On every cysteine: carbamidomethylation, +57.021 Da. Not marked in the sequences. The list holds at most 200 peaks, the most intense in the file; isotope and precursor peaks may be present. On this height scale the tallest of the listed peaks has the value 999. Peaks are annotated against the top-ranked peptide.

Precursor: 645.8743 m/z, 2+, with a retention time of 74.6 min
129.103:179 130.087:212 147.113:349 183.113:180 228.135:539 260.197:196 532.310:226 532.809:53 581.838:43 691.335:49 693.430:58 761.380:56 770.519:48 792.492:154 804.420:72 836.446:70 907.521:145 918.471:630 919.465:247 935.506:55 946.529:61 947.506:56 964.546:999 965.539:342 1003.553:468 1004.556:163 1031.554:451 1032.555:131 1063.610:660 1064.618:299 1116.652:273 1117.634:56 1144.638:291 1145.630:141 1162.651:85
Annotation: {"129.103": "y1-H2O", "130.087": "y1-NH3", "147.113": "y1", "228.135": "b3", "260.197": "y2", "532.310": "y10^2", "532.809": "y10^2 iso1", "581.838": "y11^2", "770.519": "y7", "804.420": "b9", "907.521": "y8", "918.471": "b10", "946.529": "y9-H2O", "947.506": "y9-NH3", "964.546": "y9", "1003.553": "a11", "1004.556": "a11 iso1", "1031.554": "b11", "1032.555": "b11 iso1", "1063.610": "y10", "1064.618": "y10 iso1", "1144.638": "b12"}
Sequences that fit:
- GAVVGDVLANLLK, carrying a sodium ion in place of a proton (+21.982 Da) at an undetermined site, 0.90
Protein: Arginine--tRNA ligase (argS, Q57DN0)
Organism: Brucella abortus
Observed mass: 1289.734 Da

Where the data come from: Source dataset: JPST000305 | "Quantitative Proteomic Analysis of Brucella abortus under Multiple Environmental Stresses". Derived from Brucella abortus. Conditions of this sample: strain: 104-M; material: cells. Cleaved with trypsin. Instrument used: Q Exactive.